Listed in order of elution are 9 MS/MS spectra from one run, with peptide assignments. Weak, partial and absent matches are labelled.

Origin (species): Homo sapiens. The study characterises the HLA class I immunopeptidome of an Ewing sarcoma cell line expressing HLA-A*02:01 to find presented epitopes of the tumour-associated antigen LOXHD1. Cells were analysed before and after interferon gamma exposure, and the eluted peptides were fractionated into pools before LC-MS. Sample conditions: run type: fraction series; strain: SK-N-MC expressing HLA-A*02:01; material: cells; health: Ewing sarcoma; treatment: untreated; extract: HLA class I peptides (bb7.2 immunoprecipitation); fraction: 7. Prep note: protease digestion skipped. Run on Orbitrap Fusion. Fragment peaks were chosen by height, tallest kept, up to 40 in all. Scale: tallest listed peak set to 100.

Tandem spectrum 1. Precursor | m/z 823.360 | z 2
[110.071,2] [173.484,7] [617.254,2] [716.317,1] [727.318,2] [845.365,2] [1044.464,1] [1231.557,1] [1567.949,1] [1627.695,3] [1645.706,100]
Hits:
1. [Acetyl]-SRESDVEAQQSHGSS (high, 90%)
Molecular formula: C63H100N22O30; Organism: Homo sapiens
Ions assigned: [(110.071, "imm. H"), (617.254, "b5"), (716.317, "b6"), (727.318, "b13^2+"), (845.365, "b7"), (1044.464, "b9"), (1645.706, "prec")]

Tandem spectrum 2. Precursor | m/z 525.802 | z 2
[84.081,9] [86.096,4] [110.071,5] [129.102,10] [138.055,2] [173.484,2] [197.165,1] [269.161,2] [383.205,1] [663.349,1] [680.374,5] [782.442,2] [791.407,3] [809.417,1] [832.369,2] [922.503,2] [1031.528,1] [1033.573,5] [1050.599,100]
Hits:
1. KIEPSINHI (very high, 99%)
Molecular formula: C47H79N13O14; Organism: Homo sapiens
Ions assigned: [(84.081, "imm. K-NH3"), (86.096, "imm. L/I"), (110.071, "imm. H"), (269.161, "y2"), (383.205, "y3"), (663.349, "y6-NH3"), (680.374, "y6"), (782.442, "b7"), (791.407, "y7-H2O"), (809.417, "y7"), (922.503, "y8"), (1050.599, "prec")]

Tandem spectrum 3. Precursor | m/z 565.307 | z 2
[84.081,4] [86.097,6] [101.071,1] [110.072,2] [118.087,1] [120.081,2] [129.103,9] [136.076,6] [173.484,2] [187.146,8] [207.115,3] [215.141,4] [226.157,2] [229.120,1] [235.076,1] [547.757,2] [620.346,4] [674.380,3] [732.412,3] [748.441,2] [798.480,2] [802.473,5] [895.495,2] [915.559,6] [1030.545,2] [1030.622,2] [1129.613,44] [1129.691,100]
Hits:
1. YAFKPKYNV (moderate, 75%)
Ions assigned: [(84.081, "imm. K-NH3"), (118.087, "y1"), (120.081, "imm. F"), (136.076, "imm. Y"), (207.115, "a2"), (620.346, "y5"), (748.441, "y6"), (895.495, "y7")]

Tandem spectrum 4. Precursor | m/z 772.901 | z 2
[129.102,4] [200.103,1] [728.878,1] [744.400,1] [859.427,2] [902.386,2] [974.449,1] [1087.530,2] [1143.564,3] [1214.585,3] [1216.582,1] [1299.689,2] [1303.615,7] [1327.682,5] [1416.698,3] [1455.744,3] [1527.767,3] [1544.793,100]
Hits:
1. KLSELDDRADALQA (very high, 99%)
Molecular formula: C64H109N19O25
Ions assigned: [(200.103, "y2-H2O"), (744.400, "y7"), (859.427, "y8"), (974.449, "y9"), (1087.530, "y10"), (1143.564, "b10"), (1216.582, "y11"), (1299.689, "a12"), (1303.615, "y12"), (1327.682, "b12"), (1416.698, "y13"), (1455.744, "b13"), (1544.793, "prec")]

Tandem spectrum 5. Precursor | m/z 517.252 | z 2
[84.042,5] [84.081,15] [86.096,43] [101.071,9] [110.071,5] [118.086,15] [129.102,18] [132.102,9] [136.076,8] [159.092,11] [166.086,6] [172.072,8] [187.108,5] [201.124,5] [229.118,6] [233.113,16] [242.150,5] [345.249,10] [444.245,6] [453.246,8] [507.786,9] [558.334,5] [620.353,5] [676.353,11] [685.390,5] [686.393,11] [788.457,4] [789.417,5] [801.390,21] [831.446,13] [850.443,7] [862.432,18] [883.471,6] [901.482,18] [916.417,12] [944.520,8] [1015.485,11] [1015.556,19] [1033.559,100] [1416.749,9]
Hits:
1. GNWDKTVDV (high, 85%)
Molecular formula: C45H68N12O16; Organism: Homo sapiens
Ions assigned: [(84.081, "imm. K-NH3"), (118.086, "y1"), (159.092, "imm. W"), (172.072, "b2"), (233.113, "y2"), (444.245, "DKTV internal"), (676.353, "y6"), (801.390, "b7"), (862.432, "y7"), (916.417, "b8")]

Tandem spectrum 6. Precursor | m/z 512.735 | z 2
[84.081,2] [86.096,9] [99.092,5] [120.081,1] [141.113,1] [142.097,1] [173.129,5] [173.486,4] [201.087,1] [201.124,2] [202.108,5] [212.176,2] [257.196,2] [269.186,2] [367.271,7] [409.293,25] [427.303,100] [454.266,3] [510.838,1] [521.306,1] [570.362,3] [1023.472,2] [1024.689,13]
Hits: unassigned

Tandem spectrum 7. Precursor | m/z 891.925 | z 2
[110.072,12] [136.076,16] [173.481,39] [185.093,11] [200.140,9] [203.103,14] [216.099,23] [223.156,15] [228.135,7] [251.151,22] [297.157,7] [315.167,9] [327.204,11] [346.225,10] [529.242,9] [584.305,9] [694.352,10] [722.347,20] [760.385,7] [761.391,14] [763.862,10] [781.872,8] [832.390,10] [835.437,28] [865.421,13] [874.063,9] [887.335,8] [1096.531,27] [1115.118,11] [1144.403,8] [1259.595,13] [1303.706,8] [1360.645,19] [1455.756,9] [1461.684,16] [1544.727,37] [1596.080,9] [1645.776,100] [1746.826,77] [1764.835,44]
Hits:
1. HLLQDDISSSYTTTTT (very high, 99%)
Molecular formula: C75H119N19O31; Organism: Homo sapiens
Ions assigned: [(110.072, "imm. H"), (136.076, "imm. Y"), (203.103, "y2-H2O"), (223.156, "a2"), (251.151, "b2"), (346.225, "b3-H2O"), (694.352, "a6"), (722.347, "b6"), (781.872, "b14^2+"), (832.390, "b15^2+"), (835.437, "b7"), (1096.531, "b10"), (1259.595, "b11"), (1360.645, "b12"), (1461.684, "b13"), (1544.727, "b14-H2O"), (1645.776, "y15")]

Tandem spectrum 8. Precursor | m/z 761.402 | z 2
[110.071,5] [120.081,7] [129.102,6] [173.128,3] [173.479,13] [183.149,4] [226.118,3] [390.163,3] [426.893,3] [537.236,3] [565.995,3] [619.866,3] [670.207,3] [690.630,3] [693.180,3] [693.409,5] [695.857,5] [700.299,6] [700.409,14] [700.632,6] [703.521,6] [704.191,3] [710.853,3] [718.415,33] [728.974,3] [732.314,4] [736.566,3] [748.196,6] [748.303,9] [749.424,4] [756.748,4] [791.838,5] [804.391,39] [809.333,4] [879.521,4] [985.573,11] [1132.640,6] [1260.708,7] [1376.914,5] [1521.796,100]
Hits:
1. KVIDYVPGIFQEN (high, 90%)
Molecular formula: C71H108N16O21; Organism: Homo sapiens
Ions assigned: [(120.081, "imm. F"), (390.163, "y3"), (537.236, "y4"), (700.409, "b6-H2O"), (718.415, "b6"), (804.391, "y7"), (985.573, "b9"), (1132.640, "b10"), (1260.708, "b11"), (1521.796, "prec")]

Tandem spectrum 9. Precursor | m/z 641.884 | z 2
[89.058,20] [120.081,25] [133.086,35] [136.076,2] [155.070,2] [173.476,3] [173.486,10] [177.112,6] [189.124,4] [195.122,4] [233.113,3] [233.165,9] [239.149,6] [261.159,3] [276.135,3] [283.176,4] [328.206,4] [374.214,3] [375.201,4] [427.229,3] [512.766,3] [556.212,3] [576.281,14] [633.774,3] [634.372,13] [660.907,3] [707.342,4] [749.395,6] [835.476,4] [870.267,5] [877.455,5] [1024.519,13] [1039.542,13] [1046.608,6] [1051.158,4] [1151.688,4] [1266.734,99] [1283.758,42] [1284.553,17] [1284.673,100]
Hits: unidentified